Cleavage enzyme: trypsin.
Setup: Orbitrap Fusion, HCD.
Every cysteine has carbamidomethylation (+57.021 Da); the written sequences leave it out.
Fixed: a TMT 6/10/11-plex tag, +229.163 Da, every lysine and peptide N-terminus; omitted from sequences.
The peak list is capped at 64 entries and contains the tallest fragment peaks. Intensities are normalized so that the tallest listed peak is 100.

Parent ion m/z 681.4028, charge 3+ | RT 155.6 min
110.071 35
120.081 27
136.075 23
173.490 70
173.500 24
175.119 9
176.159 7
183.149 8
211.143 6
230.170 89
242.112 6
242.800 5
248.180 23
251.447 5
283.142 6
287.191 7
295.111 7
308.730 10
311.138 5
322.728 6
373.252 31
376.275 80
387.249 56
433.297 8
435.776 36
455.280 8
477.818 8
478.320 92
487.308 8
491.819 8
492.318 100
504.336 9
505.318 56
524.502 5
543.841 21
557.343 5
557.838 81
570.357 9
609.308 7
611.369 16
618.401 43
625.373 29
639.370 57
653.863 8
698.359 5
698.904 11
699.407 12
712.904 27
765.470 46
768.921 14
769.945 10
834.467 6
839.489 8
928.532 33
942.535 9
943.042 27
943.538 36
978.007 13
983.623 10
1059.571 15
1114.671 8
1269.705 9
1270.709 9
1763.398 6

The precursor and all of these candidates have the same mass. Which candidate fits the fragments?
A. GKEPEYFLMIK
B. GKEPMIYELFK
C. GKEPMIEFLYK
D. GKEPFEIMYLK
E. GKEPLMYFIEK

The answer is E. Number of matched b and y ions: 6 for A, 11 for B, 9 for C, 6 for D and 17 for E.

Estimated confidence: secure
Ion assignments:
  120.08 imm F
  136.08 imm Y
  183.15 internal PL-CO
  211.14 internal PL
  230.17 tag ion
  283.14 internal YF-CO
  287.19 b1
  295.11 internal MY
  311.14 internal YF
  322.73 b2(2+)
  376.28 y1
  387.25 b3(2+)
  435.78 b4(2+)
  487.31 y2-H2O
  492.32 b5(2+)
  505.32 y2
  557.84 b6(2+)
  618.40 y3
  639.37 b7(2+)
  712.90 b8(2+)
  765.47 y4
  928.53 y5
  983.62 b5
  1059.57 y6
  1114.67 b6
  1269.71 y8
  1270.71 y8 M+1